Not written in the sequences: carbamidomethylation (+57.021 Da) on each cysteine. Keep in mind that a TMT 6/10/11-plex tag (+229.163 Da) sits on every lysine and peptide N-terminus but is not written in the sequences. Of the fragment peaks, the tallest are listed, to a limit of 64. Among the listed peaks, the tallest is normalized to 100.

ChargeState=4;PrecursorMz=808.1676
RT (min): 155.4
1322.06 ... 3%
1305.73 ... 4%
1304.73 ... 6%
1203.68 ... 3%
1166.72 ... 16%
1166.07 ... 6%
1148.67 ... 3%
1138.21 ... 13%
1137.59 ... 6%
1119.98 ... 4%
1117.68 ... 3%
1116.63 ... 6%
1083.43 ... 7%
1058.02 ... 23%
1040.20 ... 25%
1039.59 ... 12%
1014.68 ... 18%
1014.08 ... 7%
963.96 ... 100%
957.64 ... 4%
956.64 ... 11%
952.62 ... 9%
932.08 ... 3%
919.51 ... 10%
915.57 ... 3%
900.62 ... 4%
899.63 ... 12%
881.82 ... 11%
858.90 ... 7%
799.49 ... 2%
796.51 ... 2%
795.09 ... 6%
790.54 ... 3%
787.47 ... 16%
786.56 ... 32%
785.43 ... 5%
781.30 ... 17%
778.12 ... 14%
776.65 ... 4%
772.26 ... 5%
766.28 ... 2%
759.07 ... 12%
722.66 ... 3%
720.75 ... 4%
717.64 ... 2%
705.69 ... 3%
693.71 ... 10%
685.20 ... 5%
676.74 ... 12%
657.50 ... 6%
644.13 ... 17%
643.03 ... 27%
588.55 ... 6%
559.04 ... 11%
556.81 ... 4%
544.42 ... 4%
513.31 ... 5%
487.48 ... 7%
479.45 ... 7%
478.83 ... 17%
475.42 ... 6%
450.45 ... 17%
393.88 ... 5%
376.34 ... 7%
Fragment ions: 376.34 y1+; 450.45 b7++; 475.42 y2+; 478.83 b8++; 544.42 b4+; 559.04 b9++; 588.55 y3+; 643.03 y15+++; 657.50 b5+; 676.74 y16+++; 717.64 y4+; 759.07 y18+++; 778.12 y19+++; 786.56 b6+; 787.47 b6+ isotope; 899.63 b7+; 900.62 b7+ isotope; 956.64 b8+; 957.64 b8+ isotope; 963.96 y15++; 1014.08 y16++; 1058.02 y17++; 1116.63 b9+; 1117.68 b9+ isotope; 1137.59 y18++; 1203.68 b10+; 1304.73 b11+; 1305.73 b11+ isotope
Match: AGADIELGCSTPLM[Oxidation]EASQEGHLELVK (99%)
Formula: C132[13C]8H231N33[15N]2O47S2; Explained intensity: 58%; Precursor neutral mass: 3228.641 Da; Stretches of unproven order: A1-D4, P12-L22

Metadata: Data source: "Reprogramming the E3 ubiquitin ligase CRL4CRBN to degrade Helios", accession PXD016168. The sample analysed here came from Homo sapiens. Protease: trypsin. These are CID spectra acquired on Orbitrap Fusion Lumos. Low-resolution MS/MS; allow 0.5 m/z on fragment masses.